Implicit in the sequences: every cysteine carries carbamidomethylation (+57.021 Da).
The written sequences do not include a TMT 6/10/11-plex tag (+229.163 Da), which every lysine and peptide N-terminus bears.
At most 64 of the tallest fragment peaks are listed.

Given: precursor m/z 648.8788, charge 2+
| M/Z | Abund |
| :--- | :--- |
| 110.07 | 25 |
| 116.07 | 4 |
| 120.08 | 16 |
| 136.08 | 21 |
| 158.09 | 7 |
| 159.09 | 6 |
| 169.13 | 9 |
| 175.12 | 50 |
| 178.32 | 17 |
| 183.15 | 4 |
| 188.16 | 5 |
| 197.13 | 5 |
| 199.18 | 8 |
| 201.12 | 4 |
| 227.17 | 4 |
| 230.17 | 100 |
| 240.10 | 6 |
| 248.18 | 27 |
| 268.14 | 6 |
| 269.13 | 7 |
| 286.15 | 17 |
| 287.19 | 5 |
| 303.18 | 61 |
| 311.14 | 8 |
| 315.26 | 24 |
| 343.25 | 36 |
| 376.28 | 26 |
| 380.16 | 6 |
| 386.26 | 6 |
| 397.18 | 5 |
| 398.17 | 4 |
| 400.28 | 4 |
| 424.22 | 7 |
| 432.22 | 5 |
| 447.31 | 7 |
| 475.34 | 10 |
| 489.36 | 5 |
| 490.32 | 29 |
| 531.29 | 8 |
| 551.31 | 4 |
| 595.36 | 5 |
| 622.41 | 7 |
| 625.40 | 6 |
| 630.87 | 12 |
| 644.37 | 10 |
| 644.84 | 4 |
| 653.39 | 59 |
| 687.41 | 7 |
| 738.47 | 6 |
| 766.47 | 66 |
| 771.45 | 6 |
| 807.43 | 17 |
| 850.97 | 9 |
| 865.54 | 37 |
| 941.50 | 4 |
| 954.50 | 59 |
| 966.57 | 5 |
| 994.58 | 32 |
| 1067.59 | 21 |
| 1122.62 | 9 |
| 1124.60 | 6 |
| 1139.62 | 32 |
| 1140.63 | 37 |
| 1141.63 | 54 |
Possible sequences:
- IFYIVEQR, probability 99%
Modifications: only the fixed ones
Monoisotopic mass: 1295.7441 Da
Mass error: -0.8 ppm
Intensity explained: 60%
Bonds covered: 7 of 7
Source protein: Histidine--tRNA ligase, mitochondrial (HARS2, P49590)
Position in protein: 390-397
Residues the ladder does not order: none
Identified fragments:
  175.12 y1
  303.18 y2
  432.22 y3
  531.29 y4
  644.37 y5
  807.43 y6
  954.50 y7
  343.25 b1
  490.32 b2
  653.39 b3
  766.47 b4
  865.54 b5
  994.58 b6
  158.09 y1-NH3
  286.15 y2-NH3
  315.26 a1
  625.40 a3
  311.14 int FY
  424.22 int FYI
  120.08 imm F
  136.08 imm Y
  230.17 cleaved tag

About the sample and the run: Source organism: Homo sapiens. Sample details: material: cultured cells. Proteins were proteolysed with trypsin. Acquisition details: instrument Orbitrap Fusion Lumos, fragmentation HCD.